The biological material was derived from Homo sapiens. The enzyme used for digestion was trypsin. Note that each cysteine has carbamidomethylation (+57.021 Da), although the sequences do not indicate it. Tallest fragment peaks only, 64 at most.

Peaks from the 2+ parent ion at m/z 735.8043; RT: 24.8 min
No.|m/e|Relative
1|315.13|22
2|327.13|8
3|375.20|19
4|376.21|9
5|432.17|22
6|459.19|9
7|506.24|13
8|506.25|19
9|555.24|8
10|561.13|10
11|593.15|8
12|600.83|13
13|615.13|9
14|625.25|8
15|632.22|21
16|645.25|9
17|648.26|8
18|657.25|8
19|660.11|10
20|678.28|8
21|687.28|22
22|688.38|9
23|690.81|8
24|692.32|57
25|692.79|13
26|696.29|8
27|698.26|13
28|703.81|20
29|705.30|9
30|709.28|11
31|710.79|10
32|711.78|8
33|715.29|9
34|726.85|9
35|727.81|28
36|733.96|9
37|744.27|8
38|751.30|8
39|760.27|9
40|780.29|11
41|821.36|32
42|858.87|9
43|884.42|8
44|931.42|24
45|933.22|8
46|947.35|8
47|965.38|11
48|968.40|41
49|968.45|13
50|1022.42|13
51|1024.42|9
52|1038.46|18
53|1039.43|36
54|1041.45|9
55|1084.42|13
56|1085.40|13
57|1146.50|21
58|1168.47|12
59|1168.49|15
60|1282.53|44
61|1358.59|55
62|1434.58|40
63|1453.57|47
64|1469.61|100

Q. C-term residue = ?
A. K (lysine).

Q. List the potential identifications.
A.
1. STNEAM(+15.99)EWMNNK, 99%

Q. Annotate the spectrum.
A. 315.13 is internal NEA; 375.20 is y(3); 432.17 is b(4); 506.24 is y(4); 632.22 is b(6)-H2O; 692.32 is y(5); 703.81 is prec-CH4SO++; 715.29 is b(7)-CH4SO; 821.36 is y(6); 947.35 is b(8)-H2O; 965.38 is b(8); 968.40 is y(7); 1022.42 is y(8)-NH3; 1039.43 is y(8); 1168.47 is y(9); 1282.53 is y(10)